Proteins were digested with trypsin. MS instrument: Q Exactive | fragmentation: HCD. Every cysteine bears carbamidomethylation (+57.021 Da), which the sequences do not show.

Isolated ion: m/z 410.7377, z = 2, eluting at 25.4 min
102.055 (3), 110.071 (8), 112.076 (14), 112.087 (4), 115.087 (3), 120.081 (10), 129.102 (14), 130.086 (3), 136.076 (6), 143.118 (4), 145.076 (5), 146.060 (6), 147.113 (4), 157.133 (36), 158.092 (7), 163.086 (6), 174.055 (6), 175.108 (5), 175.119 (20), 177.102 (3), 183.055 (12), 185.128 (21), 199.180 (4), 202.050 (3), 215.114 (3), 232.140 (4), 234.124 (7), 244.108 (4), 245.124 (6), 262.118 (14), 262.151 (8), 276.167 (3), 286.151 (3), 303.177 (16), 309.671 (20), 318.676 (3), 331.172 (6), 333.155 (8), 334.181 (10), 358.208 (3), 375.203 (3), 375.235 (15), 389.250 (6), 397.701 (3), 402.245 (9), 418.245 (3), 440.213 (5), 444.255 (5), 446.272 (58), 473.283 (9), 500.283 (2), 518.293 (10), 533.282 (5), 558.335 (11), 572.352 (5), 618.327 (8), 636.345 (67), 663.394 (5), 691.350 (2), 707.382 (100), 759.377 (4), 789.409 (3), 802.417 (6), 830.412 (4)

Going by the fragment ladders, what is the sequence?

Precursor neutral mass is 819.461 Da (m/z 410.7377, charge state 2+).

The y-ion series, read from the C-terminus, with a start of 19.018 (water plus a proton):
y1 175.119: +156.101 = R
y2 262.151: +87.032 = S
y3 375.235: +113.084 = L/I
y4 446.272: +71.037 = A
y5 636.345: +190.073 = W(+3.99)
y6 707.382: +71.037 = A
From the last y ion to the intact peptide (MH+): 113.09 = L/I

Take a proton (1.007) as the start and read the b series from the N-terminus:
b2 185.128: +184.121 = a gap (could be A + L/I, in either order)
b3 375.203: +190.075 = W(+3.99)

IAW[Trp->Kynurenin]ALSR is the matched peptide, and its calculated mass is 819.460 Da. The ladders do not distinguish L from I.

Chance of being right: 90%
Matched peaks: Imm-R-NH3 (112.087); a2+ (157.133); y1-NH3+ (158.092); y1+ (175.119); b2+ (185.128); int(AW[Trp->Kynurenin]-CO) (234.124); y2-NH3+ (245.124); int(AW[Trp->Kynurenin]) (262.118); y2+ (262.151); y5-H2O++ (309.671); y5++ (318.676); int(AW[Trp->Kynurenin]A) (333.155); y3-NH3+ (358.208); b3+ (375.203); y3+ (375.235); y4+ (446.272); y5+ (636.345); y6+ (707.382)